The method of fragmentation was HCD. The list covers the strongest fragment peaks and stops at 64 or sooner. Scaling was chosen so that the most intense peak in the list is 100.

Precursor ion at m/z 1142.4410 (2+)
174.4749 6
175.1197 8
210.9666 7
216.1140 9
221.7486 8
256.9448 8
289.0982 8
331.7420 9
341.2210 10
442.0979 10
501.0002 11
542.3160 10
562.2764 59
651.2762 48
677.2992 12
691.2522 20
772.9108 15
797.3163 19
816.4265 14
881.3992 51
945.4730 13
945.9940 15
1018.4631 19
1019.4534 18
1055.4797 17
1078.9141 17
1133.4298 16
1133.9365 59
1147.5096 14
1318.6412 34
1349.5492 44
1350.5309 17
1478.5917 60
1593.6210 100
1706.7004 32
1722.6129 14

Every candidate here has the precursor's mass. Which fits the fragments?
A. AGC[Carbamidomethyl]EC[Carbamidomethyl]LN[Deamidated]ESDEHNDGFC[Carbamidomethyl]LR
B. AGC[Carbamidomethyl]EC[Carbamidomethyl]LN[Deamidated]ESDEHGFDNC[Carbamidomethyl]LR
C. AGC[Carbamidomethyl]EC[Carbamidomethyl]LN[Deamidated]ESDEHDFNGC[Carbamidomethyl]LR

B; AGC[Carbamidomethyl]EC[Carbamidomethyl]LN[Deamidated]ESDEHGFDNC[Carbamidomethyl]LR.

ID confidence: confident
Annotated peaks:
y1 175.1197
b3 289.0982
y4 562.2764
y5 677.2992
b6 691.2522
y13++ 797.3163
y7 881.3992
y8 1018.4631
precursor-H2O++ 1133.4298
precursor-NH3++ 1133.9365
y9 1147.5096
y11 1349.5492
y12 1478.5917
y13 1593.6210
y14 1706.7004
b15 1722.6129